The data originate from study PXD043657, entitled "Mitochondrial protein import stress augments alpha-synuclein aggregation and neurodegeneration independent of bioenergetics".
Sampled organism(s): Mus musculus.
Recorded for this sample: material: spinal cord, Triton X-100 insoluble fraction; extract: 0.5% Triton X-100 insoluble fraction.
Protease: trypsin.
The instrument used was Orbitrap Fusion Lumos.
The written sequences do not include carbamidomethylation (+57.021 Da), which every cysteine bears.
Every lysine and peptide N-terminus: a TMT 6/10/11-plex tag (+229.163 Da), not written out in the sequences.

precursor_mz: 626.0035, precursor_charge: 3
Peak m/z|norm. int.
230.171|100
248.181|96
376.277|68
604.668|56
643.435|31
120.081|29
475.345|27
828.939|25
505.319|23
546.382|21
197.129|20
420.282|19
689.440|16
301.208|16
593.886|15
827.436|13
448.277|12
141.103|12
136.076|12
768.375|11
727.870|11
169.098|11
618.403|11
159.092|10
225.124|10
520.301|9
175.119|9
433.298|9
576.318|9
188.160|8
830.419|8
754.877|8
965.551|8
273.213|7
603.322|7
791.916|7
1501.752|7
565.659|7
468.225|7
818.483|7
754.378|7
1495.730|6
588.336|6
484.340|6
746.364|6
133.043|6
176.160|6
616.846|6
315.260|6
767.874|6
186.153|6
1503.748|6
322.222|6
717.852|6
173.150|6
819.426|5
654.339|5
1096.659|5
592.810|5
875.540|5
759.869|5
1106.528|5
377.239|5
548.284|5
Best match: AFM(+15.99)CRFEALEK (very strong, 99%)
PTMs: oxidation on M3
Error: +5.2 ppm
Bond coverage: 8 of 10
Species: Mus musculus
Measured neutral mass: 1874.989 Da
Explained peaks: 376.277 y_1, 505.319 y_2, 618.403 y_3, 689.440 y_4, 818.483 y_5, 965.551 y_6, 301.208 b_1, 448.277 b_2, 273.213 a_1, 420.282 a_2, 604.668 p-CH4SO(3+), 120.081 immonium F, 133.043 immonium C(cam), 230.171 whole tag